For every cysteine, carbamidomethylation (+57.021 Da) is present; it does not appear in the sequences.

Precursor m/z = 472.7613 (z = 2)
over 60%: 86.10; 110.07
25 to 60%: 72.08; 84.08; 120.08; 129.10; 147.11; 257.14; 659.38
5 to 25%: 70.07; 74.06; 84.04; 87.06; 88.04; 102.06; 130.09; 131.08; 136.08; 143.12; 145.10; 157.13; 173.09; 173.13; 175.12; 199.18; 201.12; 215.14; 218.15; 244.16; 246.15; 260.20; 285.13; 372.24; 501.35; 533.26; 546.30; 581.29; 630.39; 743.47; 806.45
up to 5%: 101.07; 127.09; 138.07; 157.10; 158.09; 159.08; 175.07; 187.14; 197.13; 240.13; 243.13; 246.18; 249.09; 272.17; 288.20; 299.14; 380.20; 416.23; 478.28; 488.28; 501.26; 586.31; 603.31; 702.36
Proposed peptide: SAGSLLGSPR [medium]
Neutral mass: 943.508 Da
Labelled peaks: 86.10 [L/I immonium], 70.07 [P immonium], 175.12 [y1], 131.08 [a2], 416.23 [y4], 272.17 [y2], 158.09 [y1-17], 159.08 [b2], 586.31 [b7]

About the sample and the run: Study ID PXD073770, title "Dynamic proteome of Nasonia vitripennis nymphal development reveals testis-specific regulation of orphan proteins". Sample source (organism): Nasonia vitripennis. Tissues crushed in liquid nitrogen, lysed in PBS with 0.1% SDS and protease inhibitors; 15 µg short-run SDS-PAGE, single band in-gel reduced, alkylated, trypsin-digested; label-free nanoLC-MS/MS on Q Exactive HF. Digest: trypsin. Data acquired on Q Exactive HF.